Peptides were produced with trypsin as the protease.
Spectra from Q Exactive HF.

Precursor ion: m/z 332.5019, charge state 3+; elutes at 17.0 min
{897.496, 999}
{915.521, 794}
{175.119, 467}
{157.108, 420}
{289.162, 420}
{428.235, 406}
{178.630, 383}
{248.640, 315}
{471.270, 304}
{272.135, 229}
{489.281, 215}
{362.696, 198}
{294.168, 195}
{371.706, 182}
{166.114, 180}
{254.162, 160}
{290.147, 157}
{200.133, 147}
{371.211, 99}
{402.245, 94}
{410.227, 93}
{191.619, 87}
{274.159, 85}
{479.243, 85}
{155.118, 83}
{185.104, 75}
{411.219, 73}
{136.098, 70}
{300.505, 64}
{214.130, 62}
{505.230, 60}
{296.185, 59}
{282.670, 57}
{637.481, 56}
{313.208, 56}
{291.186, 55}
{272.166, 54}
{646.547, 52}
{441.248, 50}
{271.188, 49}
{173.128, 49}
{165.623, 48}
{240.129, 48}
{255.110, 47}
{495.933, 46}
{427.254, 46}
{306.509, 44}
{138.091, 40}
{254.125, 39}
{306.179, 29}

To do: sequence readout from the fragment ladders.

Since the precursor at m/z 332.5019 has charge 3+, its neutral mass is 994.484 Da.

The y ladder begins at 19.018 (water plus a proton) and is read from the C-terminus:
y1 175.119: +156.101 = R
y2 289.162: +114.043 = N
y3 402.245: +113.083 = L/I
Subtract the last y ion from the whole peptide (MH+): 593.25 = an unresolved gap

b ions, from the N-terminus, starting at a proton (1.007):
b2 313.208: +312.201 = a gap consistent with R + R
b3 427.254: +114.046 = N

The complement of y 402.245 lies 167.00 from b 427.254: S(+79.97)

Reading, N- to C-terminus: <gap 312.201>NS[+79.9663]LNR (unresolved stretches are given as masses). I and L are not distinguished.

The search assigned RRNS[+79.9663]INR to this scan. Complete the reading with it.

312.201 = RR (calculated 312.202)
The peptide's calculated mass is 994.482 Da.

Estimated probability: 99%
Annotation:
* 157.11 = b2²⁺
* 175.12 = y1
* 214.13 = b3²⁺
* 248.64 = b4-H3PO4²⁺
* 272.14 = y2-NH3
* 289.16 = y2
* 296.19 = b2-NH3
* 313.21 = b2
* 371.21 = y6-H3PO4²⁺
* 402.25 = y3
* 410.23 = b3-NH3
* 427.25 = b3
* 471.27 = y4-H3PO4